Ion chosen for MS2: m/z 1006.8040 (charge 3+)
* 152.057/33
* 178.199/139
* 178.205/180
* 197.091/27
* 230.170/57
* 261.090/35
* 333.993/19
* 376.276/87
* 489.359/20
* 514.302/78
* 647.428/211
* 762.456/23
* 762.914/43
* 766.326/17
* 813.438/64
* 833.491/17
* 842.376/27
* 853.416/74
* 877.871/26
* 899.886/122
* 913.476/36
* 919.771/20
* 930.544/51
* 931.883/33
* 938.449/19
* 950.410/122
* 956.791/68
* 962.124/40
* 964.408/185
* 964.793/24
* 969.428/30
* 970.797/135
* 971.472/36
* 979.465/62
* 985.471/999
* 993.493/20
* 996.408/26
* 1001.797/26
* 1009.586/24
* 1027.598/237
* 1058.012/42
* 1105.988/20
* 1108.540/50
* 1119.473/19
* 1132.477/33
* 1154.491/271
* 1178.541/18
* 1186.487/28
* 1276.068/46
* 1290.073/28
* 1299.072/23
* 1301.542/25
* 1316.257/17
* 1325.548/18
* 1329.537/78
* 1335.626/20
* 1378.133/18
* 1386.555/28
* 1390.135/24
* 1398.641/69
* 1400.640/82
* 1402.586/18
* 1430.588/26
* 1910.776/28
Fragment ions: 376.276 is y1, 489.359 is y2, 647.428 is y4, 762.456 is y5, 833.491 is y6, 930.544 is y7, 1027.598 is y8, 514.302 is y8^2, 762.914 is y12^2, 813.438 is y13^2, 913.476 is y15^2, 993.493 is y16^2, 1058.012 is y17^2, 1108.540 is y18^2, 261.090 is b2, 931.883 is b16^2, 996.408 is b17^2, 1186.487 is b21^2, 1009.586 is y8-H2O, 1335.626 is y22-NH3^2, 197.091 is b2-CH4SO, 969.428 is b9-CH4SO, 1329.537 is b12-CH4SO, 1430.588 is b13-CH4SO, 985.471 is precursor-CH4SO^3, 230.170 is intact tag
Proposed peptides:
- [Acetyl]-AM[Oxidation]AEGERTEC[Carbamidomethyl]AETPRDEPPADGTLK[TMT6plex] (confident)
Modified residues: acetylation on the N-terminus, oxidation on M2, carbamidomethylation on C10 and a TMT 6/10/11-plex tag on K25
Theoretical neutral mass: 3017.3909 Da
Cleavages seen: 15 of 24
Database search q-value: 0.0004
From protein: Serine/threonine-protein phosphatase 5 (Ppp5c, Q60676)

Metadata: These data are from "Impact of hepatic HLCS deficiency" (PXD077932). The sample originates from Mus musculus. Sample details: run type: fraction series; material: liver; genotype: Hlcs floxed; time: 24 h fasted; tmt mix: eGFP-injected control and iCre-injected Hlcs liver knockout; fraction: 19. For digestion, trypsin was used. Spectra from Orbitrap Fusion Lumos, fragmentation method HCD.